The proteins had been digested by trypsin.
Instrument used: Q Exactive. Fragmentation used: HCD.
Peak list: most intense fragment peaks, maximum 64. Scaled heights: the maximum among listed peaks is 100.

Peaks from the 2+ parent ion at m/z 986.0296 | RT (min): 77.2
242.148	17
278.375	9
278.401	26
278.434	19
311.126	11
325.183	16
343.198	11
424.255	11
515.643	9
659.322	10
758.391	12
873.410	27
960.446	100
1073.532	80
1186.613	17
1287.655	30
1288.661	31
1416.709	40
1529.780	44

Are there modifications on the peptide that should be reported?
No modifications to list.

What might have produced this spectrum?
1. LQTVLETLLSDVNQNQR: 0.99

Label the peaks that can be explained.
y5 = 659.322; y6 = 758.391; y7 = 873.410; y8 = 960.446; y9 = 1073.532; y10 = 1186.613; y11 = 1287.655; y12 = 1416.709; y13 = 1529.780; b2 = 242.148; b3 = 343.198; b3-H2O = 325.183; b4-H2O = 424.255; y11 13C = 1288.661